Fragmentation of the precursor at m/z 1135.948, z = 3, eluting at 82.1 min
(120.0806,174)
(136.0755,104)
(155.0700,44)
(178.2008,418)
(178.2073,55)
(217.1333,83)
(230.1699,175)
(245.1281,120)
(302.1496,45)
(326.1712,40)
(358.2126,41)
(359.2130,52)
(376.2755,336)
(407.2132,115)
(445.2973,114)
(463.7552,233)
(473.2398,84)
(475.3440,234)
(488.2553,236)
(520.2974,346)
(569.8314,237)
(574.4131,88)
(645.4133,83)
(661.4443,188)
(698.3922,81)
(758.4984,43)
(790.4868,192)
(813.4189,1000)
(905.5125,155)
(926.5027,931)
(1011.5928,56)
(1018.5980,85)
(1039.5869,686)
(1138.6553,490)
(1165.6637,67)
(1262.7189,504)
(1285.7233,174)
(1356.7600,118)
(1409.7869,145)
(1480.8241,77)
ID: [TMT6plex]-EEPIDIIVFATGYTFAFPFLDESVVK[TMT6plex]
Chance of being right: 0.99
Modified residues: a TMT 6/10/11-plex tag on the N-terminus and a TMT 6/10/11-plex tag on K26 | Molecular formula: C158[13C]8H247N29[15N]2O45 | Intensity explained: 79% | Bond coverage: 20 of 25 | Taxon: Mus musculus | Precursor neutral mass: 3404.822 Da | Order taken from the database: P3-I4, T11-F15
Fragment annotation: [(120.0806, "imm F"), (136.0755, "imm Y"), (217.1333, "internal-FP-28"), (230.1699, "cleaved tag"), (245.1281, "internal-FP"), (326.1712, "internal-PID"), (358.2126, "internal-PFL"), (359.2130, "b1"), (376.2755, "y1"), (473.2398, "internal-PFLD"), (475.3440, "y2"), (488.2553, "b2"), (574.4131, "y3"), (661.4443, "y4"), (698.3922, "b4"), (790.4868, "y5"), (813.4189, "b5"), (905.5125, "y6"), (926.5027, "b6"), (1011.5928, "a7"), (1018.5980, "y7"), (1039.5869, "b7"), (1138.6553, "b8"), (1165.6637, "y8"), (1262.7189, "y9"), (1285.7233, "b9"), (1356.7600, "b10"), (1409.7869, "y10"), (1480.8241, "y11")]

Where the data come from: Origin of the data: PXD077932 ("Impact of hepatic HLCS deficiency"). Organism(s): Mus musculus. Sample conditions: run type: fraction series; material: liver; genotype: Hlcs floxed; time: 24 h fasted; tmt mix: eGFP-injected control and iCre-injected Hlcs liver knockout; fraction: 11. The protein sample was treated with trypsin for digestion. Spectra were acquired by HCD fragmentation; the instrument was Orbitrap Fusion Lumos.